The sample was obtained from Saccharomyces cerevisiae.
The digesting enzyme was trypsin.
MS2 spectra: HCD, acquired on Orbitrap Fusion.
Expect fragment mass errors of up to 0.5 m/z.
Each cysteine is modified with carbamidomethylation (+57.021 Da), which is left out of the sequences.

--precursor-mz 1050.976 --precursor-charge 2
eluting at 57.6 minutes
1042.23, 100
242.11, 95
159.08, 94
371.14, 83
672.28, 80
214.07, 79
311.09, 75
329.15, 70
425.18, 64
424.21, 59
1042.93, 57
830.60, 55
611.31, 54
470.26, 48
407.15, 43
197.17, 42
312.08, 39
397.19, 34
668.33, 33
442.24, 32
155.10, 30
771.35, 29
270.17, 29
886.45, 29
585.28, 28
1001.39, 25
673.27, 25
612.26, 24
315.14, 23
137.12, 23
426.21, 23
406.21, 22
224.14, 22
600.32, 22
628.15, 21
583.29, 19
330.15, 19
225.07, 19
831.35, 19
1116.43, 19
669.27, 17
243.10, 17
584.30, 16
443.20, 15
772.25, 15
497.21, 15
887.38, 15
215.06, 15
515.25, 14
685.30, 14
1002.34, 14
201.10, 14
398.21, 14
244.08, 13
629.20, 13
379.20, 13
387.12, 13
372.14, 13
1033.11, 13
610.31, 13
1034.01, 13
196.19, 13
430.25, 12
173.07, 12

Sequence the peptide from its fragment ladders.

The precursor has m/z 1050.976 and charge 2+, which gives a neutral mass of 2099.937 Da.

y series | from C-terminus | start H2O + H+ (19.018):
y ion 155.10: +136.08 = an open gap
y ion 270.17: +115.07 = D
y ion 371.14: +100.97 = T
y ion 470.26: +99.12 = V
y ion 585.28: +115.02 = D
y ion 672.28: +87.00 = S
y ion 771.35: +99.07 = V
y ion 886.45: +115.10 = D
y ion 1001.39: +114.94 = D
y ion 1116.43: +115.04 = D
Between the last y ion and the whole peptide (MH+): 984.51 = an open gap

b ladder, read from the N-terminal end, beginning with a proton (1.007):
b2 242.11: +241.10 = a gap that could be K/Q + L/I
b3 329.15: +87.04 = S
b4 442.24: +113.09 = L/I
b6 685.30: +243.06 = a gap that could be D + K/Q, or E + N, or G + W, or R + S

Across the two ladders, b 685.30 to the complement of y 1116.43: 300.22 = a gap that could be H + Y, or N + W

What the steps support is (241.10 Da)SL(243.06 Da)(300.22 Da)DDDVSDVTD(136.08 Da); they leave the rest open. L = Leu or Ile.

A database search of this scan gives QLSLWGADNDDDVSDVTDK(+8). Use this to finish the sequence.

241.10 = QL (calculated 241.143)
243.06 = WG (calculated 243.101)
300.22 = ADN (calculated 300.107)
136.08 = K(+8) (calculated 136.109)
Total: 2099.937 Da calculated, 2099.937 Da from the precursor.

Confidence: high
Fragment ions:
* 155.10 = y1
* 270.17 = y2
* 371.14 = y3
* 470.26 = y4
* 585.28 = y5
* 672.28 = y6
* 771.35 = y7
* 886.45 = y8
* 1001.39 = y9
* 1116.43 = y10
* 830.60 = y15^2
* 242.11 = b2
* 329.15 = b3
* 442.24 = b4
* 685.30 = b6
* 137.12 = y1-H2O
* 224.14 = b2-H2O
* 311.09 = b3-H2O
* 424.21 = b4-H2O
* 425.18 = b4-NH3
* 610.31 = b5-H2O
* 611.31 = b5-NH3
* 668.33 = b6-NH3
* 214.07 = a2
* 600.32 = a5
* 1042.23 = p-H2O^2
* 1042.93 = p-NH3^2
* 159.08 = Imm-W
* 372.14 = y3 13C
* 426.21 = b4-NH3 13C
* 612.26 = b5-NH3 13C
* 669.27 = b6-NH3 13C
* 772.25 = y7 13C
* 887.38 = y8 13C
* 1002.34 = y9 13C